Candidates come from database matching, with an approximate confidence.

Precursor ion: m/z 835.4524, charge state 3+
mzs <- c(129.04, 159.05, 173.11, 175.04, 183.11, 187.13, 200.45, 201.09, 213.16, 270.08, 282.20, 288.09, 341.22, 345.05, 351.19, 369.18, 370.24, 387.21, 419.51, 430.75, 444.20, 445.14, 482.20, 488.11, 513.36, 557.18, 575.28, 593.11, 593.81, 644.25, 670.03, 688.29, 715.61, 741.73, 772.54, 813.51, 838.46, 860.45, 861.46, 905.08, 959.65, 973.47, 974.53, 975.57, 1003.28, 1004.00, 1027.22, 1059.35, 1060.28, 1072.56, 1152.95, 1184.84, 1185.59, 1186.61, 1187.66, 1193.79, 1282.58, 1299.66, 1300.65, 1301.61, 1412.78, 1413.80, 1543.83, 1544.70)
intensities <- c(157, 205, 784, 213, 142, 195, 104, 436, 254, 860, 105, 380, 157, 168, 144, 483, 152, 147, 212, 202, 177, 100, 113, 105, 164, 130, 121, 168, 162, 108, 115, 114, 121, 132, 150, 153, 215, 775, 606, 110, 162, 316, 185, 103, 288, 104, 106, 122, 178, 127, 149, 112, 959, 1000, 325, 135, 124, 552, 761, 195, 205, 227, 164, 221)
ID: SLSVLSSSTVMINPDIPEAFKLR [almost certain, 98%]
Modifications: none | Calculated monoisotopic mass: 2503.3356 Da | Error: -0.1 ppm | Explained intensity: 51% | Bond coverage: 12 of 22 | Precursor neutral mass: 2503.335 Da | Order taken from the database: S1-L2, S3-V4, S7-V10, P14-D15, P17-A19, F20-L22
Assigned peaks: 175.04 y1+, 282.20 y4++, 860.45 y7+, 430.75 y7++, 973.47 y8+, 1185.59 y10+, 1299.66 y11+, 1412.78 y12+, 1543.83 y13+, 772.54 y13++, 959.65 y17++, 1003.28 y18++, 1152.95 y21++, 201.09 b2+, 387.21 b4+, 1282.58 y11-NH3+, 183.11 b2-H2O+, 369.18 b4-H2O+, 482.20 b5-H2O+, 173.11 a2+, 270.08 b3-H2O+ or y2-H2O+, 288.09 b3+ or y2+, 370.24 b4-H2O+ iso1, 974.53 y8+ iso1, 1413.80 y12+ iso1

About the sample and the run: The sample was taken from Xenopus laevis. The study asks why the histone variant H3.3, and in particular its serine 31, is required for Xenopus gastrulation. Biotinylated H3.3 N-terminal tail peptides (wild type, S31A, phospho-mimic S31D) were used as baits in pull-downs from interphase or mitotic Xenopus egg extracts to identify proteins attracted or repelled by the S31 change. Sample details: material: egg extract; extract: biotinylated H3.3 N-terminal tail peptide pull-down, streptavidin beads. The sample was digested using trypsin. The mass spectrometer used was Orbitrap Fusion, with HCD as the fragmentation method. Fragments were measured at unit resolution, so match them within 0.5 m/z.